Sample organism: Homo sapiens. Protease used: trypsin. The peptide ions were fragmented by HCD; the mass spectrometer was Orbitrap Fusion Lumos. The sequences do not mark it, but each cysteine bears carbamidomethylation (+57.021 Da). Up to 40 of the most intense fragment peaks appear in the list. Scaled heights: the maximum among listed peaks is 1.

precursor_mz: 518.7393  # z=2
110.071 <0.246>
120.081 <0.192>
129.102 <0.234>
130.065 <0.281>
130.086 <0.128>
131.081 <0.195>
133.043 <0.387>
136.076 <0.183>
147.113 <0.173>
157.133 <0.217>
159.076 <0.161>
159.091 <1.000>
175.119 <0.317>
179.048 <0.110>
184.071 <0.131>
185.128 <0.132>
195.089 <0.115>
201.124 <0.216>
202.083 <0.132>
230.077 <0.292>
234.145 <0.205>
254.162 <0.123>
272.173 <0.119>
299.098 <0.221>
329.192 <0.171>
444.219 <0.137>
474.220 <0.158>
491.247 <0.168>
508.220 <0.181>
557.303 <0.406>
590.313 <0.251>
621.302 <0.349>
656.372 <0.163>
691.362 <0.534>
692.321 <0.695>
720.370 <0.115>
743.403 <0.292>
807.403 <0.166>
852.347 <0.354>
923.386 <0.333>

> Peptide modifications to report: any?
Yes, report oxidation on M7.

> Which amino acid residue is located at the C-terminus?
R, arginine.

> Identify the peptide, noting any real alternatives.
NDSVLDM(ox)AR
Chance of being right: 99%

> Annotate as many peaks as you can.
557.303 -> y5-CH4SO | 621.302 -> y5 | 175.119 -> y1 | 743.403 -> y7-CH4SO | 230.077 -> b2 | 299.098 -> b3-H2O | 508.220 -> y4 | 329.192 -> y3-CH4SO | 807.403 -> y7 | 656.372 -> y6-CH4SO | 444.219 -> y4-CH4SO | 202.083 -> a2 | 720.370 -> y6

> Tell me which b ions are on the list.
b2.

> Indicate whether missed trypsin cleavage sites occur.
No missed cleavages.

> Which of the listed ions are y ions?
y1, y4, y5, y6 and y7.